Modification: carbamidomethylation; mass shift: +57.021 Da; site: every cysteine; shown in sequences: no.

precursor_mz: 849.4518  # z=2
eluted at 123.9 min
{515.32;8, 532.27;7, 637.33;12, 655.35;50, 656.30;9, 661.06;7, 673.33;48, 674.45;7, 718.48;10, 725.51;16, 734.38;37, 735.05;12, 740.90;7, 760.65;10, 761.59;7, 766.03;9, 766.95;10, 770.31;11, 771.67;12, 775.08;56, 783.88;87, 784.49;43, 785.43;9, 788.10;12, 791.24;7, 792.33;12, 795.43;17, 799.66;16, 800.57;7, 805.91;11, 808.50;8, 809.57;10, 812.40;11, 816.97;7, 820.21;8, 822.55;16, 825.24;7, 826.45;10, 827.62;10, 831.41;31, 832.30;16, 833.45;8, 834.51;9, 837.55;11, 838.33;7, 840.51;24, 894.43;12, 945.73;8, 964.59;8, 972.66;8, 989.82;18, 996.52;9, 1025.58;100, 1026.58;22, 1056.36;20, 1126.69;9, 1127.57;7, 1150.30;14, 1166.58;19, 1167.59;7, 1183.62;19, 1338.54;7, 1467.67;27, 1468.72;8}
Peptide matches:
1. GLGSSIGTPPEGITAEVL: secure
Modified residues: none
Molecular formula: C74H124N18O27
Calculated monoisotopic mass: 1696.8883 Da
Precursor mass error: +0.4 ppm
Share of listed intensity explained: 41%
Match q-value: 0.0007
Species: Homo sapiens
Stretches of unproven order: G1-I6, G12-I13, T14-A15, V17-L18
Peak annotations:
ion	m/z
b6	515.32
y5	532.27
b8-18	655.35
b8-18 iso1	656.30
b8	673.33
b8 iso1	674.45
b9	770.31
y8	831.41
y8 iso1	832.30
precursor-18^2	840.51
b11	996.52
y10	1025.58
y10 iso1	1026.58
y11	1126.69
y11 iso1	1127.57
b13	1166.58
b13 iso1	1167.59
y12	1183.62
b15	1338.54
b16	1467.67
b16 iso1	1468.72

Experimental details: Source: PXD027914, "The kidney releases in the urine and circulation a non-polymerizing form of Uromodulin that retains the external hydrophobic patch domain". Taxonomy: Homo sapiens. Conditions of this sample: method: Orbitrap Fusion Lumos, chymotrypsin digest, CID. Proteins were subjected to digestion with chymotrypsin. These are CID spectra. Fragment m/z values are accurate only to about 0.5.